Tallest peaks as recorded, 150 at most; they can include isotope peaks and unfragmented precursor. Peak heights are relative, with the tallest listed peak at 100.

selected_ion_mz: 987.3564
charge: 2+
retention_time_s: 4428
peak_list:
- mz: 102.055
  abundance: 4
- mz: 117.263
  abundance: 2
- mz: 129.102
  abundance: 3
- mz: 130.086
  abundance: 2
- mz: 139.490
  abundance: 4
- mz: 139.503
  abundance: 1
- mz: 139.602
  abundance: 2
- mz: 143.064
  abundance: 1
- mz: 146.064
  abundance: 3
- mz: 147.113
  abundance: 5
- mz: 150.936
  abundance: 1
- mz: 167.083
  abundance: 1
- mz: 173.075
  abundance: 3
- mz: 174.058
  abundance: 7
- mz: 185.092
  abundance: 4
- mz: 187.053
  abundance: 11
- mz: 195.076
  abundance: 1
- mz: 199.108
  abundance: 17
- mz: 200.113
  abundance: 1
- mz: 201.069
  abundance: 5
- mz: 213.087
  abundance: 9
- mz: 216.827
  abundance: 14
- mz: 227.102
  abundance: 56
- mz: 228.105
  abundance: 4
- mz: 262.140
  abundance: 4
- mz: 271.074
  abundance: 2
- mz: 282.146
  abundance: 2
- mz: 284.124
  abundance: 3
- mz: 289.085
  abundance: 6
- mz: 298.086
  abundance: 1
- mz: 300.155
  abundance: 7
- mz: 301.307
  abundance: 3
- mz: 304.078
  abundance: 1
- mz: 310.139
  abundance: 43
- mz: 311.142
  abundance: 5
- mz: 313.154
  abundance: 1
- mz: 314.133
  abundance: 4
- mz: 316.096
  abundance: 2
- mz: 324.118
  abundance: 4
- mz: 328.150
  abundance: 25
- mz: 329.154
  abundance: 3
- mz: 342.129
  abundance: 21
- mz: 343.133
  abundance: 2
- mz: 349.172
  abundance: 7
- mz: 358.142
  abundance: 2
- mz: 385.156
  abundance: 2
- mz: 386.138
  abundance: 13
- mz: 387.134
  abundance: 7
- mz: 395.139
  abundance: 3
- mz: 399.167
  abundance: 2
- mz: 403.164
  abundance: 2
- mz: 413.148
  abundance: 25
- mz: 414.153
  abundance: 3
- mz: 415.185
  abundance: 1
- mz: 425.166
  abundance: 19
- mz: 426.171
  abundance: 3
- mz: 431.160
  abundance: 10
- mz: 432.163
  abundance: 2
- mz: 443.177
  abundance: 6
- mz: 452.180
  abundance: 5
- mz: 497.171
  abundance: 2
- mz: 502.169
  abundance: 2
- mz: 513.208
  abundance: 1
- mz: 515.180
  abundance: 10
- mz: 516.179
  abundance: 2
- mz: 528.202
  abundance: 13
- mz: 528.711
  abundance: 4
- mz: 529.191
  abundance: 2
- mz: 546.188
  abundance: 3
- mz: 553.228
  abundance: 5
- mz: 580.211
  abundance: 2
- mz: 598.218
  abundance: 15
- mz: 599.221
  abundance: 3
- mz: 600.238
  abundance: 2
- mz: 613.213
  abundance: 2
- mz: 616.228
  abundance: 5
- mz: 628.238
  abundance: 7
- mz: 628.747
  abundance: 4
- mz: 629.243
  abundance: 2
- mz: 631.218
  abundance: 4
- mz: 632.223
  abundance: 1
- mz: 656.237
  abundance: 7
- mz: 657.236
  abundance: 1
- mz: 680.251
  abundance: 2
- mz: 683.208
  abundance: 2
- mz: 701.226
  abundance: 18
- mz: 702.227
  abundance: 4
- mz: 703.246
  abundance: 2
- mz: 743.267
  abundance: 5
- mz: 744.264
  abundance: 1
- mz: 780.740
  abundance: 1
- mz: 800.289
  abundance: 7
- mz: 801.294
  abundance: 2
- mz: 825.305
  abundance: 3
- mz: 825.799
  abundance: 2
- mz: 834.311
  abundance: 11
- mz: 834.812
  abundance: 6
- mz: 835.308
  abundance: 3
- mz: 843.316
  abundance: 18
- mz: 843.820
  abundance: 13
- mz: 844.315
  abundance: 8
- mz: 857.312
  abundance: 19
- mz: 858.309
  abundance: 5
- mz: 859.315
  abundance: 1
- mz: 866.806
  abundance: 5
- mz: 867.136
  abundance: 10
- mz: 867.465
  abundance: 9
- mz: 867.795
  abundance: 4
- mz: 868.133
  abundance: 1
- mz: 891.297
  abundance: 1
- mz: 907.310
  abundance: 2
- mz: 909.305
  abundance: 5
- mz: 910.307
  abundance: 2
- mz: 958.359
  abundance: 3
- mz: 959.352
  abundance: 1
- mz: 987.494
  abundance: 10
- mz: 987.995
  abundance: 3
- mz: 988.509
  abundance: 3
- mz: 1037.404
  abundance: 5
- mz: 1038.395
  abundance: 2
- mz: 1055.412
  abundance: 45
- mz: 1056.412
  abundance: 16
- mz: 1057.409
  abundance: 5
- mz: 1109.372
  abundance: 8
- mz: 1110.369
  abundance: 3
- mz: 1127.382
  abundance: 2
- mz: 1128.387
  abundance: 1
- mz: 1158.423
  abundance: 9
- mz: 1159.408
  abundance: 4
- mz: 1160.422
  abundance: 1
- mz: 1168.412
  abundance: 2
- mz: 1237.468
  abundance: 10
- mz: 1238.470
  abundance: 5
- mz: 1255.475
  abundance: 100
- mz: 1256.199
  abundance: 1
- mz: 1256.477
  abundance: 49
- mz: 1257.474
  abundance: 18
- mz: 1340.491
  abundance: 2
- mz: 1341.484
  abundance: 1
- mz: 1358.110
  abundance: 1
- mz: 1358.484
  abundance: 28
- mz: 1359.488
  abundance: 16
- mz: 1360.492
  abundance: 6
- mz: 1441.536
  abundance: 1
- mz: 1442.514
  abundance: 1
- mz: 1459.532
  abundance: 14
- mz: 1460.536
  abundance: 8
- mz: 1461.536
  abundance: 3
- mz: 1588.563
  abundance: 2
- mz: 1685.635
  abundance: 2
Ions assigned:
m/z 1255.48: y13
m/z 227.10: internal-PE
m/z 1256.48: y13 iso1
m/z 1055.41: y11
m/z 310.14: internal-PET-H2O
m/z 1358.48: y14
m/z 328.15: internal-PET
m/z 342.13: internal-DPE
m/z 857.31: y9
m/z 843.32: y17^2+
m/z 701.23: b6-H2O
m/z 1257.47: y13 iso2
m/z 199.11: internal-PT
m/z 1056.41: y11 iso1
m/z 1359.49: y14 iso1
m/z 598.22: b5-H2O
m/z 1459.53: y15
m/z 843.82: y17^2+ iso1
m/z 386.14: b3
m/z 834.31: y17-H2O^2+
m/z 431.16: internal-PETC
m/z 1237.47: y13-H2O
m/z 515.18: b4
m/z 213.09: internal-DP
m/z 1158.42: y12
m/z 1460.54: y15 iso1
m/z 844.32: y17^2+ iso2
m/z 174.06: b1
m/z 656.24: y6
m/z 349.17: y3
m/z 800.29: y8
m/z 628.24: y13^2+
m/z 834.81: y17-H2O^2+ iso1
m/z 443.18: internal-DPET
m/z 289.09: b2
m/z 1360.49: y14 iso2
m/z 858.31: y9 iso1
m/z 311.14: internal-PET-H2O iso1
m/z 201.07: internal-CP
m/z 452.18: y4
m/z 1037.40: y11-H2O
m/z 1057.41: y11 iso2
m/z 147.11: y1
m/z 616.23: b5
m/z 743.27: y7
m/z 1238.47: y13-H2O iso1
m/z 553.23: y5
m/z 262.14: y2
m/z 185.09: internal-DP-CO
m/z 228.11: internal-PE iso1
m/z 702.23: b6-H2O iso1
m/z 631.22: internal-PETCPC
m/z 102.06: imm E
m/z 324.12: internal-DPE-H2O
m/z 835.31: y17-H2O^2+ iso2
m/z 146.06: a1
m/z 958.36: y10
m/z 1461.54: y15 iso2
m/z 329.15: internal-PET iso1
m/z 173.08: internal-CP-CO
m/z 129.10: y1-H2O
m/z 599.22: b5-H2O iso1
m/z 399.17: internal-PCPT
m/z 343.13: internal-DPE iso1
m/z 130.09: y1-NH3
m/z 432.16: internal-PETC iso1
m/z 801.29: y8 iso1
m/z 497.17: b4-H2O
m/z 1588.56: y16
m/z 516.18: b4 iso1
m/z 358.14: a3
m/z 1685.64: y17
m/z 271.07: b2-H2O
m/z 859.32: y9 iso2
m/z 632.22: internal-PETCPC iso1
m/z 657.24: y6 iso1
m/z 304.08: internal-CPC
m/z 744.26: y7 iso1
m/z 513.21: internal-PCPTGG
m/z 200.11: internal-PT iso1
m/z 1442.51: y15-NH3
Best candidate: [+42.0106]-MDPETCPCPTGGSCTCSDK, confident, 99%
Modified residues: acetylation on the N-terminus | Explained intensity: 76% | Backbone bonds with an ion: 18 of 18 | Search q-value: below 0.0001 | Species: Mus musculus | Observed mass: 1972.698 Da | Residues the ladder does not order: none

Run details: In terms of species, the sample is from Mus musculus. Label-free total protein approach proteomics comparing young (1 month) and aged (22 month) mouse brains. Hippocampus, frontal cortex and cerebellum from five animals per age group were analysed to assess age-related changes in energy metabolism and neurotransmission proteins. Experimental condition: strain: C57BL/10J; extract: SDS lysate, MED FASP LysC and trypsin digest. Digestion was done with trypsin. Recorded with HCD fragmentation (instrument: Q Exactive HF).